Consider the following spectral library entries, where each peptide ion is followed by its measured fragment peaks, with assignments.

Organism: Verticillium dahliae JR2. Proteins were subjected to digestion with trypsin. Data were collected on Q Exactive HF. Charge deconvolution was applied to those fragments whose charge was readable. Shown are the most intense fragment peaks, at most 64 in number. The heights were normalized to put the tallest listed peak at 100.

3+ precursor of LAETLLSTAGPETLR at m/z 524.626
110.071/9
116.071/3
120.081/23
127.087/5 [GP-CO internal]
129.102/22
130.087/4
136.076/12
143.082/3
145.097/3 [TA-CO internal]
147.112/9
155.082/7 [GP internal]
157.134/21 [a2]
171.077/7
173.092/3 [TA internal]
173.128/9 [LS-CO internal]
175.119/22 [y1]
183.112/3 [LS-H2O internal]
185.129/20 [b2]
185.166/29
187.144/16 [TL-CO internal]
197.129/4 [TL-H2O internal]
199.181/7 [LL-CO internal]
201.087/3 [AE internal]
201.123/7 [LS internal]
213.087/10
213.160/8
215.139/10 [TL internal]
227.103/8 [PE internal]
227.175/3 [LL internal]
229.118/3
244.164/4
284.125/15 [GPE internal]
288.202/4 [y2]
302.135/7 [AET internal]
308.176/11 [y5 2+]
310.177/3
314.170/4 [b3]
326.170/10
344.185/4
389.252/20 [y3]
390.199/3
397.210/15 [b4-H2O]
415.217/11 [b4]
461.240/4
500.308/6 [a5]
510.292/11 [b5-H2O]
518.294/23 [y4]
528.304/19 [b5]
575.301/4
598.320/4 [y5-NH3]
615.345/59 [y5]
655.348/3 [y6-NH3]
672.368/100 [y6]
680.367/3
688.382/8
743.403/41 [y7]
835.461/16
836.446/8
844.443/9 [y8]
895.467/21
896.458/5
931.480/20 [y9]
1008.535/3
1347.622/10
Conf.: 0.99

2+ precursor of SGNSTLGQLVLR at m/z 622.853
86.097/18 [L/I immonium]
87.056/14 [N immonium]
94.408/2
101.071/2 [Q immonium]
102.055/2
110.072/4
117.066/2 [a2]
120.082/6
129.066/2
129.102/8
136.076/6
144.078/2 [GN-CO internal]
145.061/10 [b2]
147.113/2
157.061/2
165.070/4
169.098/3
171.076/2
172.072/2 [GN internal]
175.120/24 [y1]
186.124/3
187.145/3 [TL-CO internal]
197.129/2 [TL-H2O internal]
201.123/2
202.083/8 [NS internal]
213.088/7
214.117/2
215.139/6 [TL internal]
222.346/3
224.069/2
225.125/6
241.093/3 [b3-H2O]
244.166/8
259.104/15 [b3]
271.174/4 [y2-NH3]
288.203/12 [y2]
299.171/6 [LGQ internal]
301.113/5
312.156/3
328.126/3 [b4-H2O]
346.136/6 [b4]
384.148/3
387.272/10 [y3]
394.136/8
411.163/7
412.148/3
429.166/5
500.354/13 [y4]
628.420/11 [y5]
658.389/3
660.389/2
668.406/3 [y6-NH3]
685.437/100 [y6]
755.480/3
798.522/66 [y7]
821.452/4
822.431/2
889.476/2
899.572/39 [y8]
950.579/6
968.522/8
986.605/22 [y9]
987.596/4
1084.611/3
Conf.: 0.99

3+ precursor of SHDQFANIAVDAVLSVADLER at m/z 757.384
159.091/2
171.113/6 [AV internal]
175.119/18 [y1]
185.129/4 [IA internal]
186.088/2 [AN internal]
187.071/5 [DA internal]
200.140/3 [NI-CO internal]
201.124/5 [LS internal]
215.103/5 [VD internal]
225.098/4 [b2]
228.134/2 [NI internal]
282.181/2
286.140/27 [AVD internal]
288.083/2
299.172/2 [ANI internal]
304.162/4 [y2]
316.115/2
340.125/2 [b3]
357.178/4 [AVDA internal]
373.174/3 [SVAD internal]
399.222/6 [IAVD internal]
400.671/4 [b7 2+]
417.247/31 [y3]
448.699/3 [b8-NH3 2+]
466.317/2
468.181/5 [b4]
484.217/2 [b9-NH3 2+]
515.247/2 [y4-NH3]
532.274/21 [y4]
579.398/7
603.310/40 [y5]
615.251/11 [b5]
635.299/4 [b12 2+]
664.487/2
686.287/15 [b6]
692.482/3
702.380/37 [y6]
783.303/2 [b7-NH3]
789.411/100 [y7]
800.332/64 [b7]
884.478/5 [y8-H2O]
885.420/5 [a8]
885.438/3
890.450/12
896.399/5 [b8-NH3]
902.494/92 [y8]
913.417/58 [b8]
961.481/5
967.429/6 [b9-NH3]
984.454/61 [b9]
986.440/2
1001.564/31 [y9]
1007.583/12
1072.597/12 [y10]
1083.519/8 [b10]
1083.527/7
1127.598/2
1187.625/32 [y11]
1198.544/15 [b11]
1269.584/23 [b12]
1286.700/8 [y12]
1287.686/3
1357.719/3 [y13]
1368.646/6 [b13]
Conf.: 0.99

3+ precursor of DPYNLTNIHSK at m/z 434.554
91.055/6
101.741/3
110.072/31 [H immonium]
119.049/4
120.081/5
125.071/6
129.103/20 [y1-H2O]
136.065/5
136.076/100 [Y immonium]
141.102/3
147.113/5 [y1]
157.133/3
167.081/4
175.119/5
183.113/4
185.092/47 [a2]
187.145/5
195.076/4 [b2-H2O]
196.060/12
200.140/28 [NL-CO internal]
201.123/4
213.087/20 [b2]
216.135/3 [y2-H2O]
225.098/17 [HS internal]
228.135/3 [NL internal]
233.091/6
233.129/15 [PY-CO internal]
234.147/20 [y2]
243.110/18
251.149/6 [IH internal]
261.089/4
261.124/10 [PY internal]
271.108/29
278.114/20 [YN internal]
299.104/3
341.111/6
353.192/14 [y3-H2O]
358.138/4 [b3-H2O]
365.193/10 [NIH internal]
371.204/45 [y3]
375.166/18 [PYN internal]
376.153/12 [b3]
408.186/3
413.143/3
425.213/15
445.171/3
458.298/5
473.165/3 [b4-NH3]
484.288/16 [y4]
488.249/10 [PYNL internal]
490.193/12 [b4]
540.242/3
563.290/4
580.315/3 [y5-H2O]
581.307/6 [y5-NH3]
598.331/33 [y5]
603.276/6 [b5]
699.381/42 [y6]
704.320/3 [b6]
759.912/3
812.457/14 [y7]
822.449/4
926.495/7 [y8]
1340.399/7
Conf.: 0.99

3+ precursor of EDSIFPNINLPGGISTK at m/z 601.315
129.103/36 [y1-H2O]
136.076/3
147.113/8 [y1]
155.082/3 [PG internal]
155.118/3
159.091/3
167.082/4
173.128/7 [SI-CO internal]
181.062/3
199.107/3
199.181/3
200.139/9 [NI-CO internal]
201.124/10 [SI internal]
212.103/36 [PN internal]
216.135/6
226.120/3
227.065/3 [b2-H2O]
228.134/7 [NI internal]
245.077/4 [b2]
245.130/6 [FP internal]
248.161/3 [y2]
280.165/3
283.140/6
296.089/3
297.192/18
301.150/3
314.098/11 [b3-H2O]
325.188/19 [PNI internal]
330.188/10 [y7 2+]
332.110/4 [b3]
333.191/3
335.193/16 [y3]
359.169/6 [FPN internal]
377.182/3
381.179/11
384.226/2
394.210/3
399.185/15
409.172/4
412.215/3
413.266/3
422.201/4
427.182/14 [b4-H2O]
439.228/15 [PNIN internal]
505.300/3 [y5]
552.313/8 [PNINL internal]
562.319/13 [y6]
574.248/3 [b5-H2O]
586.305/3
587.330/6
592.261/3 [b5]
641.362/2 [y7-H2O]
659.374/100 [y7]
699.382/3
772.463/7 [y8]
800.501/3
801.501/12
815.453/3
869.480/3 [y9-NH3]
886.502/15 [y9]
889.460/4
957.598/12
1044.634/9
1342.129/5
Conf.: 0.99

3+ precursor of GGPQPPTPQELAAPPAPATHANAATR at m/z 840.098
175.119/1 [y1]
195.113/2 [PP internal]
198.087/1
212.103/6 [b3]
226.119/27 [PQ internal]
229.130/12
238.155/1
266.150/9 [APP internal]
278.149/1 [PPT-H2O internal]
283.141/3 [GPQ internal]
283.174/2
295.141/1
296.160/6 [PPT internal]
312.166/1 [a4]
340.161/8 [b4]
355.162/5 [PQE internal]
370.691/2 [y7 2+]
420.187/1 [b5-NH3]
437.214/2 [b5]
468.244/4 [PQEL internal]
521.273/3 [PQPPT internal]
532.286/1 [y5]
535.284/2 [PPAPAT internal]
539.278/3 [PQELA internal]
589.308/3 [y12 2+]
603.320/7 [y6]
610.323/5 [PQELAA internal]
635.313/6 [b7]
650.317/5 [PPTPQE internal]
711.368/3
727.042/5
727.387/4
737.382/1
740.377/6 [y7]
755.409/9
763.398/6
808.423/3
834.432/10 [p-NH3 3+]
877.483/3
905.474/28
907.470/1
912.457/2 [y9]
942.482/1 [y19 2+]
989.469/2 [b10]
990.491/1
991.503/1 [y10-H2O]
1009.517/46 [y10]
1011.503/3
1041.530/1 [y21 2+]
1080.564/4 [y11]
1081.550/2 [y22-NH3 2+]
1091.559/3
1170.604/4
1173.575/1 [b12]
1177.608/26 [y12]
1200.550/1
1244.617/12 [b13]
1274.660/100 [y13]
1345.714/5 [y14]
1346.694/4
1416.721/5 [y15]
1660.775/4
2179.128/40 [y22]
2181.134/2
Conf.: 0.99